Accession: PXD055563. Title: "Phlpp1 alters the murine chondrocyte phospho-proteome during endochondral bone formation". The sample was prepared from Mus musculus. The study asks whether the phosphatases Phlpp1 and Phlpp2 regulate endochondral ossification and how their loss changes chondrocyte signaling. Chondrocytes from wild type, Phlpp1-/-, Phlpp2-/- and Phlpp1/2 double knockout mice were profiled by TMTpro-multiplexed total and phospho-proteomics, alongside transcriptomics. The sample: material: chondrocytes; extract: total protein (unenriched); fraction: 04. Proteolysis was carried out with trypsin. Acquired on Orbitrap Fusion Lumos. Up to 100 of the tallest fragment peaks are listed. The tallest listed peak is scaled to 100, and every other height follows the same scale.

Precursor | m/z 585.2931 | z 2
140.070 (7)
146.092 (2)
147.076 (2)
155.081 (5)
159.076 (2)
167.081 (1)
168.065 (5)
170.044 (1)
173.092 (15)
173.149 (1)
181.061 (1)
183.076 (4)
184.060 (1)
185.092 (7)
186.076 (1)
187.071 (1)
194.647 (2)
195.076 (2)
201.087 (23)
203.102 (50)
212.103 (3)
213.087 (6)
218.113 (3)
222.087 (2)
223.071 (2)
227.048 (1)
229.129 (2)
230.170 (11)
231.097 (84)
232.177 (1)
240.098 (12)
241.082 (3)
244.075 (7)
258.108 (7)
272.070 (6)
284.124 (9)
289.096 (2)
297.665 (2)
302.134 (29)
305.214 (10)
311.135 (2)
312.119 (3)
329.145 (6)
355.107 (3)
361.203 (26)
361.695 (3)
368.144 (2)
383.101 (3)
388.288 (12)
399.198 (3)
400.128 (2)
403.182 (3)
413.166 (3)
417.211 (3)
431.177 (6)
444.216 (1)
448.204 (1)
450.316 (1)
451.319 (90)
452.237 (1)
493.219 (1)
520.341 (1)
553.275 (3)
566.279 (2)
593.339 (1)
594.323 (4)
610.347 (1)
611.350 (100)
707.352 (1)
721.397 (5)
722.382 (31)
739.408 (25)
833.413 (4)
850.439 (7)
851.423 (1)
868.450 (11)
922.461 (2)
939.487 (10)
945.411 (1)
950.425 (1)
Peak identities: 451.319 [y(1) +K[TMTpro]], 611.350 [y(2) +C[Carbamidomethyl]], 739.408 [y(3) +Q], 868.450 [y(4) +E], 939.487 [y(5) +A], 231.097 [b(2) +TE], 302.134 [b(3) +A], 431.177 [b(4) +E], 593.339 [y(2)-H2O], 594.323 [y(2)-NH3], 721.397 [y(3)-H2O], 722.382 [y(3)-NH3], 850.439 [y(4)-H2O], 851.423 [y(4)-NH3], 922.461 [y(5)-NH3], 213.087 [b(2)-H2O], 284.124 [b(3)-H2O], 413.166 [b(4)-H2O], 203.102 [a(2)], 403.182 [a(4)], 173.092 [int EA-CO], 183.076 [int EA-H2O], 201.087 [int EA], 240.098 [int EQ-H2O], 258.108 [int EQ], 289.096 [int QC[Carbamidomethyl]], 311.135 [int AEQ-H2O], 329.145 [int AEQ], 305.214 [tag ion]
Ranked matches: {"TEAEQC[Carbamidomethyl]K[TMTpro]": 0.98}
Formula: C41[13C]7H81N11[15N]2O18S; Theoretical neutral mass: 1168.5719 Da; Error: -0.2 ppm; Bond coverage: 5 of 6; Protein: U5 small nuclear ribonucleoprotein 200 kDa helicase (Snrnp200, Q6P4T2); Organism: Mus musculus; Stretches of unproven order: T1-E2